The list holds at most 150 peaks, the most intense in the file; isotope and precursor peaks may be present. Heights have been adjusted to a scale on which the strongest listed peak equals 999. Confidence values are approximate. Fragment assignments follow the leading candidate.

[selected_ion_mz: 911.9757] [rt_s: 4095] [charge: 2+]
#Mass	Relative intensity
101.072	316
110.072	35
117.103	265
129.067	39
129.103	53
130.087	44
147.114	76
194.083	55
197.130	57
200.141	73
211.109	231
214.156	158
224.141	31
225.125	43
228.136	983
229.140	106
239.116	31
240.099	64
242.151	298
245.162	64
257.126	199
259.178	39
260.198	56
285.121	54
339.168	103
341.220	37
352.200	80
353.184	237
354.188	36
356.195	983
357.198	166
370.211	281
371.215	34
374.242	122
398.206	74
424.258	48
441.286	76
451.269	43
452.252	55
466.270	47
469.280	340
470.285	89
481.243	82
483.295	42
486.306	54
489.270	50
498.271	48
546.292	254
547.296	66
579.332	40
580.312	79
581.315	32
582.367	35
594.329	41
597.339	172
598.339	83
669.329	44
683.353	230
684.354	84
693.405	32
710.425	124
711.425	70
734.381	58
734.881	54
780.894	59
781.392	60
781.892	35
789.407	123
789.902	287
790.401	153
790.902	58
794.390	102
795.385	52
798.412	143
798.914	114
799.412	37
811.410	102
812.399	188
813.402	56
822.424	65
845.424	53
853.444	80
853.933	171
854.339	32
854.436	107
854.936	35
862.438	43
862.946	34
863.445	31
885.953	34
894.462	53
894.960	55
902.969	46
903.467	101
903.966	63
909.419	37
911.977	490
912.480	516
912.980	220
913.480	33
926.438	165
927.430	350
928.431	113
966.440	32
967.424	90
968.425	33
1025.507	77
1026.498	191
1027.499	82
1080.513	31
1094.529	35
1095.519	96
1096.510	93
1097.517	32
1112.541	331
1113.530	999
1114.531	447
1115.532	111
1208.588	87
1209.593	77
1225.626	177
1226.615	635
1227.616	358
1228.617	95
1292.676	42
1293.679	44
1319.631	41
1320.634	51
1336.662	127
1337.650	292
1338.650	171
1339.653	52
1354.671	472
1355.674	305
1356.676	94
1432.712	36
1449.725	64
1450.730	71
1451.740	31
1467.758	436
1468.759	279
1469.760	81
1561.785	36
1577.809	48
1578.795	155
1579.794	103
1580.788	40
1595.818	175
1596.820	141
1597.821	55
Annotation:
y1 +K: 147.114
y2 +L: 260.198
y3 +N: 374.242
y4 +D: 489.270
y5 +G: 546.292
y6 +H: 683.353
y7 +Q[Deamidated]: 812.399
y8 +D: 927.430
y9 +V: 1026.498
y10 +S: 1113.530
y11 +I: 1226.615
y12 +Q: 1354.671
y13 +L: 1467.758
y13²⁺: 734.381
y14 +Q: 1595.818
y14²⁺: 798.412
y15²⁺ +Q: 862.438
b2 +VQ: 228.136
b3 +Q: 356.195
b4 +L: 469.280
b5 +Q: 597.339
b6 +I: 710.425
y1-H2O: 129.103
y1-NH3: 130.087
y7-H2O: 794.390
y8-H2O: 909.419
y10-H2O: 1095.519
y11-H2O: 1208.588
y12-H2O: 1336.662
y12-NH3: 1337.650
y12-NH3²⁺: 669.329
y13-NH3: 1450.730
y14-H2O: 1577.809
y14-NH3: 1578.795
y14-H2O²⁺: 789.407
y14-NH3²⁺: 789.902
y15-H2O²⁺: 853.444
y15-NH3²⁺: 853.933
b2-NH3: 211.109
b3-NH3: 339.168
b4-H2O: 451.269
b4-NH3: 452.252
b5-H2O: 579.332
b5-NH3: 580.312
b6-NH3: 693.405
a2: 200.141
a4: 441.286
p-H2O²⁺: 902.969
p-NH3²⁺: 903.467
p²⁺: 911.977
int QL-CO: 214.156
int QL: 242.151
int QQ: 257.126
int QQL: 370.211
int QLQI: 483.295
int QQLQ: 498.271
imm. Q: 101.072
imm. H: 110.072
b2 iso1: 229.140
b3 iso1: 357.198
int QQL iso1: 371.215
b4 iso1: 470.285
y5 iso1: 547.296
b5-NH3 iso1: 581.315
b5 iso1: 598.339
y6 iso1: 684.354
b6 iso1: 711.425
y13²⁺ iso1: 734.881
y14-NH3²⁺ iso1: 790.401
y14-NH3²⁺ iso2: 790.902
y14²⁺ iso1: 798.914
y14²⁺ iso2: 799.412
y7 iso1: 813.402
y15-NH3²⁺ iso1: 854.436
y15-NH3²⁺ iso2: 854.936
y15²⁺ iso1: 862.946
y15²⁺ iso2: 863.445
p-NH3²⁺ iso1: 903.966
p²⁺ iso1: 912.480
p²⁺ iso2: 912.980
p²⁺ iso3: 913.480
y8 iso1: 928.431
y9 iso1: 1027.499
y10 iso1: 1114.531
y10 iso2: 1115.532
y11-H2O iso1: 1209.593
y11 iso1: 1227.616
y11 iso2: 1228.617
y12-NH3 iso1: 1338.650
y12-NH3 iso2: 1339.653
y12 iso1: 1355.674
y12 iso2: 1356.676
y13-NH3 iso1: 1451.740
y13 iso1: 1468.759
y13 iso2: 1469.760
y14-NH3 iso1: 1579.794
y14-NH3 iso2: 1580.788
y14 iso1: 1596.820
y14 iso2: 1597.821
Candidate sequences:
- VQQLQISVDQ[Deamidated]HGDNLK, probability 99%
Formula: C77H127N23O28
Backbone bonds with an ion: 15 of 15

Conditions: This sample is of Homo sapiens origin. The peptides come from proteins digested with trypsin. Fragmentation was done with HCD.